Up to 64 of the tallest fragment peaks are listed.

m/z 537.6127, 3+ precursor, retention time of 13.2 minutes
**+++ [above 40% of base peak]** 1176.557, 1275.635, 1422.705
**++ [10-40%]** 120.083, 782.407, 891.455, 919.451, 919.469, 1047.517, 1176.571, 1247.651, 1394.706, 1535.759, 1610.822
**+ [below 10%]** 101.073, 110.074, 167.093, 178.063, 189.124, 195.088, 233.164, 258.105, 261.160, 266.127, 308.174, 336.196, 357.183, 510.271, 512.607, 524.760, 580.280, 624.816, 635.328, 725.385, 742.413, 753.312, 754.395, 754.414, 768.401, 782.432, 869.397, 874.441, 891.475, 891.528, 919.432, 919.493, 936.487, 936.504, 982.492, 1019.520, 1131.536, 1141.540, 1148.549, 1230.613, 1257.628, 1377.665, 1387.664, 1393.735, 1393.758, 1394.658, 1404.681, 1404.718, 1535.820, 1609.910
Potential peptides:
- GHLNRGFHQEVFLG | high, 99%
Formula: C73H107N23O19
Mass error: +3.0 ppm
Explained intensity: 63%
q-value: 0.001
Protein: 45 kDa calcium-binding protein (SDF4, Q9BRK5)
Residues: 71-84
Species: Homo sapiens
Observed mass: 1609.816 Da
Fragment matches: 110.074 [immonium H] | 120.083 [immonium F] | 167.093 [a2+] | 189.124 [y2+] | 195.088 [b2+] | 233.164 [internal FL-CO] | 261.160 [internal FL] | 266.127 [internal HQ] | 308.174 [b3+] | 336.196 [y3+] | 580.280 [b10-NH3++] | 635.328 [b6+] | 754.414 [a7+] | 768.401 [b13++] | 782.407 [b7+] | 891.475 [a8+] | 919.469 [b8+] | 1047.517 [b9+] | 1176.571 [b10+] | 1257.628 [b11-H2O+] | 1275.635 [b11+] | 1394.706 [a12+] | 1404.681 [b12-H2O+] | 1422.705 [b12+] | 1610.822 [precursor+]

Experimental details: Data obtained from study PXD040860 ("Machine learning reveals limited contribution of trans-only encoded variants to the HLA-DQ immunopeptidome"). Source organism: Homo sapiens. Sample details: run type: fraction series; strain: IHW09084; material: HLA-homozygous B lymphoblastoid cells; medium: RPMI with 15% fetal bovine serum and sodium pyruvate; extract: HLA-DQ-bound peptides (SPVL3 antibody affinity eluate); fraction: RP-HPLC fraction 20. Measurement was carried out with no protease digestion. The mass spectrometer used for acquisition was TripleTOF 5600.